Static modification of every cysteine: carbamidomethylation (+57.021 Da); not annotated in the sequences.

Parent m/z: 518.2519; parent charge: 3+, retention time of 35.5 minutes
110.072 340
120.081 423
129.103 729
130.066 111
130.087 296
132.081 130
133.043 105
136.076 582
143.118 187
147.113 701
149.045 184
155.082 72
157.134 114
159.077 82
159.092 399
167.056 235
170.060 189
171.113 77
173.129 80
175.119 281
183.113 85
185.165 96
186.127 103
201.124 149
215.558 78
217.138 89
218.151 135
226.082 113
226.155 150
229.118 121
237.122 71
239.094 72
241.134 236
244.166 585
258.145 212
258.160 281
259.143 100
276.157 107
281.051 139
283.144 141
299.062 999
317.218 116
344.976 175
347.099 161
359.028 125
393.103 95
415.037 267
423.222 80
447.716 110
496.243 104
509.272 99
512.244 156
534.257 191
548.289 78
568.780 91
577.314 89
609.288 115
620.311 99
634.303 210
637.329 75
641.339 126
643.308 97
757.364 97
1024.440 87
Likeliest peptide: WVMIEHHSSAMPK, 99%
Theoretical neutral mass: 1551.7326 Da
Precursor mass error: +0.8 ppm
Bonds covered: 8 of 12
Precursor neutral mass: 1551.734 Da
Order not shown by the fragments: W1-V2, S8-M11
Marked peaks: 110.07 -> immonium H, 129.10 -> y1-H2O+, 130.09 -> y1-NH3+, 147.11 -> y1+, 159.09 -> immonium W, 226.16 -> y2-H2O+, 244.17 -> y2+, 258.16 -> a2+, 447.72 -> y8++, 512.24 -> y9++, 568.78 -> y10++, 620.31 -> y6+, 634.30 -> y11++, 757.36 -> y7+

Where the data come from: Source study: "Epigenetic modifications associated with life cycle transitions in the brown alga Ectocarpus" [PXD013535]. Biological source: Ectocarpus siliculosus. Experimental condition: strain: Ec32; material: histones from isolated nuclei; extract: acid-extracted histones, SDS-PAGE gel band, protease digest. The protease used was trypsin. Acquisition: HCD on Q Exactive HF-X.